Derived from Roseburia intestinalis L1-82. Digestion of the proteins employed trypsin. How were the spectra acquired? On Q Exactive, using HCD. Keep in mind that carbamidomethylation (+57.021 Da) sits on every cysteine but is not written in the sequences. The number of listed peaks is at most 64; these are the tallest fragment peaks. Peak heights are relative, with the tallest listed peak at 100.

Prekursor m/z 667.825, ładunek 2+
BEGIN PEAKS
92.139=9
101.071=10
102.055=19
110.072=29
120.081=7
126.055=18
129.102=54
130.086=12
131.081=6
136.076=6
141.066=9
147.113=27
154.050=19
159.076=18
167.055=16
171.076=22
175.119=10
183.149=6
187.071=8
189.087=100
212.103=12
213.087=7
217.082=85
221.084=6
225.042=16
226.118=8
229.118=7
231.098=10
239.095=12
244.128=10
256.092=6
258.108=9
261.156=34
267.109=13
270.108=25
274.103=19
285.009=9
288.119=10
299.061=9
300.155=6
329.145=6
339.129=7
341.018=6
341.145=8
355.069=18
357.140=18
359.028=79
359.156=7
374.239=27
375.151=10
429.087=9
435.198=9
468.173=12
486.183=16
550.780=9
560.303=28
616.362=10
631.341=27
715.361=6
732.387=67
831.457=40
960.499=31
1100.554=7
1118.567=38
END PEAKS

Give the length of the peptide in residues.
13 residues.

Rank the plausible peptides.
SEGTEVTAGELNK (prob. 0.99)

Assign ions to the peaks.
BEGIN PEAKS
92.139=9 none
101.071=10 none
102.055=19 imm E
110.072=29 none
120.081=7 none
126.055=18 none
129.102=54 y1-H2O
130.086=12 y1-NH3
131.081=6 internal-GT-CO
136.076=6 none
141.066=9 internal-GT-H2O
147.113=27 y1
154.050=19 none
159.076=18 internal-GT
167.055=16 none
171.076=22 none
175.119=10 none
183.149=6 none
187.071=8 internal-EG
189.087=100 a2
212.103=12 none
213.087=7 internal-TE-H2O
217.082=85 b2
221.084=6 none
225.042=16 none
226.118=8 none
229.118=7 internal-EV
231.098=10 internal-TE
239.095=12 none
244.128=10 y2-NH3
256.092=6 b3-H2O
258.108=9 internal-AGE
261.156=34 y2
267.109=13 none
270.108=25 internal-EGT-H2O
274.103=19 b3
285.009=9 none
288.119=10 internal-EGT
299.061=9 none
300.155=6 internal-GEL
329.145=6 none
339.129=7 none
341.018=6 none
341.145=8 none
355.069=18 none
357.140=18 b4-H2O
359.028=79 none
359.156=7 internal-TAGE
374.239=27 y3
375.151=10 b4
429.087=9 none
435.198=9 none
468.173=12 none
486.183=16 b5-H2O
550.780=9 y11-H2O^2+
560.303=28 y5
616.362=10 none
631.341=27 y6
715.361=6 y7-NH3
732.387=67 y7
831.457=40 y8
960.499=31 y9
1100.554=7 y11-H2O
1118.567=38 y11
END PEAKS

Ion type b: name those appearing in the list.
b2, b3 and b4.

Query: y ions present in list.
y1, y2, y3, y5, y6, y7, y8, y9 and y11.

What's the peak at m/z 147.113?
The signal at m/z 147.113 corresponds to y1, namely the last residue (K), charge 1+.

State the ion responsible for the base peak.
Peak at m/z 189.087, assigned a2: the first 2 residues (SE), charge 1+, minus CO.